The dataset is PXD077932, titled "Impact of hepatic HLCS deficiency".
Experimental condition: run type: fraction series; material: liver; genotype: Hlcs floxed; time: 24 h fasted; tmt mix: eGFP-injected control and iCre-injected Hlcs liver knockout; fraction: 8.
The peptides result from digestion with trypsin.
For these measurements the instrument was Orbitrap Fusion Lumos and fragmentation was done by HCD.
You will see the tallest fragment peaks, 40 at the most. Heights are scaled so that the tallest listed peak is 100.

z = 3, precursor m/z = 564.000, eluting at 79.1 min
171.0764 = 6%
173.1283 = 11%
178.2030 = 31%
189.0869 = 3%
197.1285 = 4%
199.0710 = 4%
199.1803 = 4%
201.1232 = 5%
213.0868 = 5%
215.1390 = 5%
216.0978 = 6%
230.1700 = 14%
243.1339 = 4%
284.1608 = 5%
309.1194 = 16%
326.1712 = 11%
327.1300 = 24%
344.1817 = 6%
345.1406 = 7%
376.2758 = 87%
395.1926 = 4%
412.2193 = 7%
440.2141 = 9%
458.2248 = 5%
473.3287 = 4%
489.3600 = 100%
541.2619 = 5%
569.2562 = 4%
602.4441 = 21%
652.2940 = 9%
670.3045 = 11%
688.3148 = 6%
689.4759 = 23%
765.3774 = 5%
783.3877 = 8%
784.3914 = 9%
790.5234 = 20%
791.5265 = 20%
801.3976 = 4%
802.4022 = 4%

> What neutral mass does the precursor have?
With 1.00728 as the proton mass, (m/z − 1.00728) × 3 = 1688.978 Da.

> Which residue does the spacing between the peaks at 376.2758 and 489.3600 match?
Peak-to-peak difference 113.0842; matches leucine or isoleucine (L/I), residue mass 113.0841.

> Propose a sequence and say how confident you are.
ESQIETLVTSLLK(+229.16)
Certainty: 99%

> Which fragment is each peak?
internal VT-CO (173.1283), a2 (189.0869), internal TL-H2O (197.1285), b2-H2O (199.0710), internal VT (201.1232), internal TL (215.1390), internal SQ (216.0978), cleaved tag (230.1700), internal IE (243.1339), internal IET-H2O (326.1712), b3-H2O (327.1300), internal IET (344.1817), b3 (345.1406), y1 (376.2758), b4-H2O (440.2141), b4 (458.2248), y2 (489.3600), b5-H2O (569.2562), y3 (602.4441), b6-H2O (670.3045), b6 (688.3148), y4 (689.4759), b7-H2O (783.3877), y5 (790.5234), y5 13C (791.5265), b7 (801.3976)

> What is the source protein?
Melanoma inhibitory activity protein 2 (Mia2, Q91ZV0), residues 858 to 870.

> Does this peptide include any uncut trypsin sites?
None were missed.

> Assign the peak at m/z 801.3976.
The ion at m/z 801.3976 is b7, corresponding to the first 7 residues (ESQIETL), charge 1+.